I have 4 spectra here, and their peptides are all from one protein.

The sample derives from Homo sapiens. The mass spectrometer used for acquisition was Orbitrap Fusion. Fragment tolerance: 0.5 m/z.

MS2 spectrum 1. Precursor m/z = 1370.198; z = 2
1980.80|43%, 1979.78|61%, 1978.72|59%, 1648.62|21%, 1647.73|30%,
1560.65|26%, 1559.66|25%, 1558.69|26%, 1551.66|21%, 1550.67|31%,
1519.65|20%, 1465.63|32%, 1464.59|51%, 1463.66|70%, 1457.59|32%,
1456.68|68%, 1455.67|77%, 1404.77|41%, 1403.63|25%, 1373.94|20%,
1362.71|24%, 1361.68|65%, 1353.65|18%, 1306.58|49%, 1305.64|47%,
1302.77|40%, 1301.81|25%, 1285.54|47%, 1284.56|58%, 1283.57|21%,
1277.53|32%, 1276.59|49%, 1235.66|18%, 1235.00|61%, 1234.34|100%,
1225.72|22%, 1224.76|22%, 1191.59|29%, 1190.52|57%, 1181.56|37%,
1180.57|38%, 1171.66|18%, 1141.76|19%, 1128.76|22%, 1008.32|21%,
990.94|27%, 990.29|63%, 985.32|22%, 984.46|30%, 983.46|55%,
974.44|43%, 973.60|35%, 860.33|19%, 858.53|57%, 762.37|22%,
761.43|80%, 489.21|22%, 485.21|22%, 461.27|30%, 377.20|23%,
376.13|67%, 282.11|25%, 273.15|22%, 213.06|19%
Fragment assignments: y(2)+ 282.11, y(8)+ 973.60, y(12)+ 1403.63, y(14)+ 1647.73, y(15)++ 860.33, y(17)+ 1978.72, y(17)++ 990.29, y(21)++ 1234.34, b(2)+ 273.15, b(4)+ 485.21, b(6)+ 761.43, y(7)+ or b(7)+ 858.53, b(6)+ iso1 762.37, y(14)+ iso1 1648.62, y(17)+ iso1 1979.78
Peptide candidates:
* K[+8.0142]K[+8.0142]PDYLPYAEDESVDDLAQQK[+8.0142]PR[+10.0083], 0.99

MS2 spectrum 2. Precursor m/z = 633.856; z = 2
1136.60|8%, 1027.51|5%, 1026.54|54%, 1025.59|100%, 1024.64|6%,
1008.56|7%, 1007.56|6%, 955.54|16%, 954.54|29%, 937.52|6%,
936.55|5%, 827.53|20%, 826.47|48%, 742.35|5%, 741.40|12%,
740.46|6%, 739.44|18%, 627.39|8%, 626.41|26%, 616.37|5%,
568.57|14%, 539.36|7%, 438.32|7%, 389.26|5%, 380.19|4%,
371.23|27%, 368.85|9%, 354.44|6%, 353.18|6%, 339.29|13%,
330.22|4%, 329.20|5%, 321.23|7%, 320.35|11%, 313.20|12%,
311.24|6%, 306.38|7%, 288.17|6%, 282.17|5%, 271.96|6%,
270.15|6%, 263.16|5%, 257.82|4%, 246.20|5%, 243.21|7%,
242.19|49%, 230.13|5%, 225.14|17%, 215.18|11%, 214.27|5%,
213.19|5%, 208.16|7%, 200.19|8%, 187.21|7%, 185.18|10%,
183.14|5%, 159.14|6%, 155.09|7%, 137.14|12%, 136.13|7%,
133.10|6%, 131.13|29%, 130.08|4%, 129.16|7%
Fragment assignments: y(1)+ 185.18, y(2)+ 282.17, y(3)+ 339.29, y(4)+ 438.32, y(5)+ 539.36, y(6)+ 626.41, y(7)+ 739.44, y(8)+ 826.47, y(9)+ 954.54, y(10)+ 1025.59, b(2)+ 242.19, b(3)+ 313.20, y(9)-H2O+ 936.55, y(9)-NH3+ 937.52, y(10)-H2O+ 1007.56, y(10)-NH3+ 1008.56, y(11)-NH3+ 1136.60, y(11)-H2O++ 568.57, b(2)-NH3+ 225.14, y(6)+ iso1 627.39, y(7)+ iso1 740.46, y(8)+ iso1 827.53, y(9)+ iso1 955.54, y(10)+ iso1 1026.54
Peptide candidates:
* LQAQSLSTVGPR[+10.0083], 0.99

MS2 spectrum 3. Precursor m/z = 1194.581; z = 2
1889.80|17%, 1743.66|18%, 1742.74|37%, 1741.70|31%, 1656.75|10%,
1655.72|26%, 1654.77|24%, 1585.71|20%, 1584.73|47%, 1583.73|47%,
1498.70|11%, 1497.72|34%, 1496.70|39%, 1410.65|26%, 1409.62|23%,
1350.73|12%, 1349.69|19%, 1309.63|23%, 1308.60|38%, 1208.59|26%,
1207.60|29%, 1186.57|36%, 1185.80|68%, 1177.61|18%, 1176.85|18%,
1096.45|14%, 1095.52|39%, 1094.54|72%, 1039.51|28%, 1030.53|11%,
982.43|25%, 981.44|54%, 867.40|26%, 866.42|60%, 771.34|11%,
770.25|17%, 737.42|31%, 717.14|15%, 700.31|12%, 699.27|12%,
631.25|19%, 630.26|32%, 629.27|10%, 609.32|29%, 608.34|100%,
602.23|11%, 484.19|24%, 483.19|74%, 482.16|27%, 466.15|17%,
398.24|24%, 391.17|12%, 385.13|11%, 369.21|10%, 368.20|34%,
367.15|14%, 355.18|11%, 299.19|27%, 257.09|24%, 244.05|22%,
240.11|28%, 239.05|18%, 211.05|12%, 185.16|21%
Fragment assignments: y(1)+ 185.16, y(2)+ 299.19, y(3)+ 398.24, y(5)+ 608.34, y(6)+ 737.42, y(7)+ 866.42, y(8)+ 981.44, y(9)+ 1094.54, y(10)+ 1207.60, y(11)+ 1308.60, y(12)+ 1409.62, y(13)+ 1496.70, y(14)+ 1583.73, y(15)+ 1654.77, y(16)+ 1741.70, b(2)+ 257.09, b(3)+ 385.13, b(2)-H2O+ 239.05, b(2)-NH3+ 240.11, b(3)-H2O+ 367.15, b(3)-NH3+ 368.20, b(4)-H2O+ 482.16, b(4)-NH3+ 483.19, b(5)-H2O+ 629.27, b(5)-NH3+ 630.26, b(6)-NH3+ 717.14, precursor-H2O++ 1185.80, b(3)-NH3+ iso1 369.21, b(4)-NH3+ iso1 484.19, y(5)+ iso1 609.32, y(7)+ iso1 867.40, y(8)+ iso1 982.43, y(9)+ iso1 1095.52, y(10)+ iso1 1208.59, y(11)+ iso1 1309.63, y(13)+ iso1 1497.72, y(14)+ iso1 1584.73, y(15)+ iso1 1655.72, y(16)+ iso1 1742.74
Peptide candidates:
* QQQDFSASSTTILDEEPIVNR[+10.0083], 0.99

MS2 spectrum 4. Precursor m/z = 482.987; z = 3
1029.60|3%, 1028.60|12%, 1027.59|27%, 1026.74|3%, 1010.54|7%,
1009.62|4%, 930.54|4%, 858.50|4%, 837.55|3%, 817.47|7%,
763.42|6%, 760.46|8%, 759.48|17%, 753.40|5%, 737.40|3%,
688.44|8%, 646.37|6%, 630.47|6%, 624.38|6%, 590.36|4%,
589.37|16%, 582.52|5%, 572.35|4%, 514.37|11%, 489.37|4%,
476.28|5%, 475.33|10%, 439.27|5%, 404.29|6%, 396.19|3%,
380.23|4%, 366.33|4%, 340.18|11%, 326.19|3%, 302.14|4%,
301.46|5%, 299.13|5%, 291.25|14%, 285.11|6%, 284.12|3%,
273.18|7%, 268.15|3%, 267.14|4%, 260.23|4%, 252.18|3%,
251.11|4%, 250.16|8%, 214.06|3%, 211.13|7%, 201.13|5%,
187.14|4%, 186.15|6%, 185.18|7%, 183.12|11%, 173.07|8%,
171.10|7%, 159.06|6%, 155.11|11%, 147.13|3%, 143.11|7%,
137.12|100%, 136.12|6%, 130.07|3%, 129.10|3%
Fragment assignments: y(1)+ 155.11, y(2)+ 291.25, y(3)+ 404.29, y(4)+ 475.33, y(5)+ 589.37, y(6)+ 688.44, y(7)+ 817.47, y(8)+ 930.54, y(9)+ 1027.59, y(9)++ 514.37, y(10)++ 582.52, b(2)+ 171.10, b(3)+ 284.12, b(6)+ 630.47, b(7)+ 759.48, b(7)++ 380.23, b(8)+ 858.50, y(1)-H2O+ 137.12, y(5)-NH3+ 572.35, y(9)-H2O+ 1009.62, b(5)-H2O++ 250.16, a(2)+ 143.11, y(5)+ iso1 590.36, b(7)+ iso1 760.46, y(9)+ iso1 1028.60
Peptide candidates:
* LGLK[+8.0142]PLEVNAIK[+8.0142]K[+8.0142], 0.99

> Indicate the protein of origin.
U4/U6.U5 tri-snRNP-associated protein 1 (SART1, O43290).

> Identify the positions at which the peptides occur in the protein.
LGLKPLEVNAIKK (130-142), KKPDYLPYAEDESVDDLAQQKPR (309-331), LQAQSLSTVGPR (374-385), QQQDFSASSTTILDEEPIVNR (616-636).

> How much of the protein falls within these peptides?
69 of 800 amino acid residues (9%).